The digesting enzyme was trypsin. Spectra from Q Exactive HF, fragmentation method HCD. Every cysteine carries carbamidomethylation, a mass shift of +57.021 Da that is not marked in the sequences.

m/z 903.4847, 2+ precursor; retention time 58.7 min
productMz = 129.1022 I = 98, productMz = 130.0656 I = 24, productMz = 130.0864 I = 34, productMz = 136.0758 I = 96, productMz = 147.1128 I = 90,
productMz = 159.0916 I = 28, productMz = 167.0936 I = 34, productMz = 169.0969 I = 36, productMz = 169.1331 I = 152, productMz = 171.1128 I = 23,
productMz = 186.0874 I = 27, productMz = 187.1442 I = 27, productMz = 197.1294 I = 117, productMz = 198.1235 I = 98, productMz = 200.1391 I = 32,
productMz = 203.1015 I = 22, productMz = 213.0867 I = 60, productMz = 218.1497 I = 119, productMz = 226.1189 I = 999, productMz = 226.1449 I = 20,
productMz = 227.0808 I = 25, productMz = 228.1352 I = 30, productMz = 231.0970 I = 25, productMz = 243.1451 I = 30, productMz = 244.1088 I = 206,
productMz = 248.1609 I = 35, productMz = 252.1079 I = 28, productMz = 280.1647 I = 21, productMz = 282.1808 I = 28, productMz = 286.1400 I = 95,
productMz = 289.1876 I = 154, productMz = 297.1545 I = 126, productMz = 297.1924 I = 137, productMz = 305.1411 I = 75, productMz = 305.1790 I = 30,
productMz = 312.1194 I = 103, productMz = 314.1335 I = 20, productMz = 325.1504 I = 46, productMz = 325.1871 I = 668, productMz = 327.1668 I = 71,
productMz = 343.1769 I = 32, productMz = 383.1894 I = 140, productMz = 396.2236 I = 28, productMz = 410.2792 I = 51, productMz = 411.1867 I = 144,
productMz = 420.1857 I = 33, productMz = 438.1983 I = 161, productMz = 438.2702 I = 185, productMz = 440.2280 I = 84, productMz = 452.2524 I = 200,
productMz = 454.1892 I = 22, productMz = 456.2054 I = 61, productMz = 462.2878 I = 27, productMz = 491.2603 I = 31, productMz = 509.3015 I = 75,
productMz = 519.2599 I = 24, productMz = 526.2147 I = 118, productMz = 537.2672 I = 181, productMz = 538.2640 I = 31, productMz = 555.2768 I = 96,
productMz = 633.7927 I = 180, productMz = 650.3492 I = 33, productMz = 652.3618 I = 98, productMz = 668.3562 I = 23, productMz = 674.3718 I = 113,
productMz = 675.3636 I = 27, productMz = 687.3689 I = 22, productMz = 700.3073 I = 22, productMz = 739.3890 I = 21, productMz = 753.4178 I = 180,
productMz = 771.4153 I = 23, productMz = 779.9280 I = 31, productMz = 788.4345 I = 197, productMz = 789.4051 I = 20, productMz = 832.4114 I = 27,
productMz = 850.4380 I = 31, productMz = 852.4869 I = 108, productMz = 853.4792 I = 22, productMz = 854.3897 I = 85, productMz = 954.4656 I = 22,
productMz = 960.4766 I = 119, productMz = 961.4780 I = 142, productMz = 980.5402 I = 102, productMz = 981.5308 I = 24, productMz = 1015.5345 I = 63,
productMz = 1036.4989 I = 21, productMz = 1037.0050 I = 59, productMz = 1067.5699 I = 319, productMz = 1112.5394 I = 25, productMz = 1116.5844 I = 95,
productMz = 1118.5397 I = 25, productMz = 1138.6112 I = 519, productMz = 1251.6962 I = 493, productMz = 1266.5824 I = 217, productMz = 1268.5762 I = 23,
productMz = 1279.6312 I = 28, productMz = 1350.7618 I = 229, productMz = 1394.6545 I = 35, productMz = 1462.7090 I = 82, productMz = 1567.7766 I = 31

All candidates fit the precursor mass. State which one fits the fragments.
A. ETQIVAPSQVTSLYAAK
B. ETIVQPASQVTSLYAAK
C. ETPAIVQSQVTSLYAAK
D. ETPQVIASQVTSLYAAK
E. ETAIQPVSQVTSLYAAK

D (ETPQVIASQVTSLYAAK). Count of matched b and y ions: 12 for A, 14 for B, 12 for C, 18 for D and 12 for E.

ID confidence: 0.99
Fragment assignments: 325.1871 -> PQV internal, 1138.6112 -> y(11), 1251.6962 -> y(12), 1067.5699 -> y(10), 1350.7618 -> y(13), 452.2524 -> y(4), 788.4345 -> y(15)^2, 438.2702 -> PQVI internal, 537.2672 -> b(5)-H2O, 753.4178 -> y(7), 438.1983 -> b(4)-H2O, 289.1876 -> y(3), 218.1497 -> y(2), 852.4869 -> y(8), 980.5402 -> y(9), 652.3618 -> y(6), 129.1022 -> y(1)-H2O, 555.2768 -> b(5), 136.0758 -> immonium Y, 147.1128 -> y(1), 327.1668 -> TPQ internal, 456.2054 -> b(4), 213.0867 -> b(2)-H2O, 130.0864 -> y(1)-NH3, 650.3492 -> b(6)-H2O, 200.1391 -> y(2)-H2O, 779.9280 -> y(15)-NH3^2, 231.0970 -> b(2), 668.3562 -> b(6), 203.1015 -> a(2), 739.3890 -> b(7)